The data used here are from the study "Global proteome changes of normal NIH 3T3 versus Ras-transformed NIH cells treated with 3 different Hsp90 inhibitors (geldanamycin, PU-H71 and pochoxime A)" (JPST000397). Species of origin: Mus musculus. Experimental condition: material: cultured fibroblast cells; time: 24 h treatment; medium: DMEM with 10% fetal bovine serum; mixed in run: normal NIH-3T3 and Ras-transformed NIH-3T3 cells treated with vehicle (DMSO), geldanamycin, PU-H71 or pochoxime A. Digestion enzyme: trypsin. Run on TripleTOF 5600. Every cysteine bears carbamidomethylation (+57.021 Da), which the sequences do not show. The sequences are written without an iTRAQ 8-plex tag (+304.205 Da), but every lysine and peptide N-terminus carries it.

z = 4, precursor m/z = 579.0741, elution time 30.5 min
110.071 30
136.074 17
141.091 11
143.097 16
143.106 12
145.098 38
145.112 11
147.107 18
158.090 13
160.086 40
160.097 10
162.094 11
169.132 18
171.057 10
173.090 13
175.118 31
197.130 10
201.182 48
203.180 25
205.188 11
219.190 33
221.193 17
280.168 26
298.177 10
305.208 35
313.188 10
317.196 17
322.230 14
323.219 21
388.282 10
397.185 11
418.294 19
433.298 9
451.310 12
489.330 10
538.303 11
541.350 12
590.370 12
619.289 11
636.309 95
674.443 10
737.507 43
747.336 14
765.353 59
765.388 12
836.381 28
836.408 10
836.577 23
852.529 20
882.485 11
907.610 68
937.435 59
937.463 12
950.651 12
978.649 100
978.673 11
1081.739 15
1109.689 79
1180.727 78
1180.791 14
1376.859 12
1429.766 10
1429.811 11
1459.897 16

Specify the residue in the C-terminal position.
R = arginine.

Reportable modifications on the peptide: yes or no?
No, none to report.

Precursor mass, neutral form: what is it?
With 1.00728 as the proton mass, (m/z − 1.00728) × 4 = 2312.267 Da.

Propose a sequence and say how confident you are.
KVAAMAPVTAEGFQER, very high, 99%

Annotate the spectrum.
978.649 → b4+
636.309 → y5+
1109.689 → b5+
1180.727 → b6+
907.610 → b3+
765.353 → y6+
937.435 → y8+
737.507 → b1+
145.098 → internal TA-CO
305.208 → tag ion
175.118 → y1+
836.381 → y7+
836.577 → b2+
1459.897 → b9-H2O+
747.336 → y6-H2O+
158.090 → y1-NH3+
173.090 → internal TA
1376.859 → b8+
950.651 → a4+
619.289 → y5-NH3+

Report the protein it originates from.
Cytoplasmic 60S subunit biogenesis factor ZNF622 (Znf622, Q91VY9), residues 35 to 50; it is shared, with other genes numbering 1.